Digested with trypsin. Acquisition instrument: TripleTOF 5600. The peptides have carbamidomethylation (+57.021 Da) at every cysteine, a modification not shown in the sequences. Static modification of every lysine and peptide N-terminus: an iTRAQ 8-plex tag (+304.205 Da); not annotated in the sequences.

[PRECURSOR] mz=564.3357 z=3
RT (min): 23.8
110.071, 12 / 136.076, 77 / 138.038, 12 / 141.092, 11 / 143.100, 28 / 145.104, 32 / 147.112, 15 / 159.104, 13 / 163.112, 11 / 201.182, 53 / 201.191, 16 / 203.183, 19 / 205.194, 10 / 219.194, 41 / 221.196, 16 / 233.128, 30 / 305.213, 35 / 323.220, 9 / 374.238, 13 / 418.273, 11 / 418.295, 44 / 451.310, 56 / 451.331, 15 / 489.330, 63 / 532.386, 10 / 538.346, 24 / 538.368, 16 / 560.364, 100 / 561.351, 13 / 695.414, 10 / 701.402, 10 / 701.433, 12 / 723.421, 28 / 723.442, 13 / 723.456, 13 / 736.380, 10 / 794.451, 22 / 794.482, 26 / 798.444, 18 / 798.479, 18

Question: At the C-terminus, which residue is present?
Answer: Residue: lysine (K).

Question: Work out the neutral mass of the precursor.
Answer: That works out to 1689.985 Da: (m/z − 1.00728) × 3.

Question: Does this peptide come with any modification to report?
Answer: Modifications to report: none.

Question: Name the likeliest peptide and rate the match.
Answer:
* LAAYAVPYSK [confident, 99%]

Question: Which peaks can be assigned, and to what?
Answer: 560.364 b3, 136.076 imm Y, 489.330 b2, 451.310 y1, 418.295 b1, 305.213 cleaved tag, 794.482 b5, 538.346 y2, 798.479 y4, 723.442 b4, 532.386 a3, 701.402 y3